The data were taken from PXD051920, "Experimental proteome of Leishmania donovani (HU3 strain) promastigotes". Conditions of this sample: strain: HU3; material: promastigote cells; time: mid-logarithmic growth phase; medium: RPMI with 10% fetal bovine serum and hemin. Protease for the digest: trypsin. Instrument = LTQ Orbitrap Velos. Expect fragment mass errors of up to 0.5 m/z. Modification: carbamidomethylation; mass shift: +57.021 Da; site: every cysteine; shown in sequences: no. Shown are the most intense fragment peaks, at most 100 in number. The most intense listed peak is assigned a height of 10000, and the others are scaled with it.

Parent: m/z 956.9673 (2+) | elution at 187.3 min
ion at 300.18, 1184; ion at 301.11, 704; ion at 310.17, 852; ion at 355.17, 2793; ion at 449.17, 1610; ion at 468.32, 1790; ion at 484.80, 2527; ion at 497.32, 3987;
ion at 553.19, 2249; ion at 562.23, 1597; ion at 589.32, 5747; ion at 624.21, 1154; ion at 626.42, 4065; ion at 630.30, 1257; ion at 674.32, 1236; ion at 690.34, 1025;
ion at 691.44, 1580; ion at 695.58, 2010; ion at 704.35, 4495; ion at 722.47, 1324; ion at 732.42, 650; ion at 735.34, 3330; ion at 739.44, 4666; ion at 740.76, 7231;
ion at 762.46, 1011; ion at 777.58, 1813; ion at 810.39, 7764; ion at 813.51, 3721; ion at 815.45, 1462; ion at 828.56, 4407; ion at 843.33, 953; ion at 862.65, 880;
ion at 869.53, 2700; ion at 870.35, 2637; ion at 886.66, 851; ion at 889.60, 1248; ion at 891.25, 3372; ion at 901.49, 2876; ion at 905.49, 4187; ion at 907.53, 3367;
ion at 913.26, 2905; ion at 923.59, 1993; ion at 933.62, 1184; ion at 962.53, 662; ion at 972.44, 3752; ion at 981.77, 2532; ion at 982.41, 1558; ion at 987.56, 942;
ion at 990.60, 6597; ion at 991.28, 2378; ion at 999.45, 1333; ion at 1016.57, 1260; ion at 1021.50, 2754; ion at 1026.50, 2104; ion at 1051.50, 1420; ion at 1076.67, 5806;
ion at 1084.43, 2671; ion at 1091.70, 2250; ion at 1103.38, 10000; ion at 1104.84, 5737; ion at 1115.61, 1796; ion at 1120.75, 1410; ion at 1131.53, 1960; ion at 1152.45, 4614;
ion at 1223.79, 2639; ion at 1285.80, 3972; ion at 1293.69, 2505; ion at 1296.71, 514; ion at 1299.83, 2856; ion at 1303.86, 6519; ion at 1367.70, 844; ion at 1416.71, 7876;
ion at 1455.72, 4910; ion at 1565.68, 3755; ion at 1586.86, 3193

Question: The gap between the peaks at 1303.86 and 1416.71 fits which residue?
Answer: The gap amounts to 112.85; the matching residue is leucine or isoleucine (L/I) at residue mass 113.08.

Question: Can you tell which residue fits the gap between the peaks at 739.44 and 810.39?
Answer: Here the gap is 70.95, a match for alanine (A) with its residue mass of 71.04.

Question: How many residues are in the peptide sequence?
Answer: 17 residues in total.

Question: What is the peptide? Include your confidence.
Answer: VIDAQYAQTIAELFTDD [99%]

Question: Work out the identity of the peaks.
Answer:
497.32	y4
739.44	y6
810.39	y7
923.59	y8
1152.45	y10
1223.79	y11
690.34	b6
889.60	b8
990.60	b9
1303.86	b12
1416.71	b13
310.17	b3-H2O
1285.80	b12-H2O
300.18	a3
962.53	a9

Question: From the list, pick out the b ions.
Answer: b6, b8, b9, b12 and b13.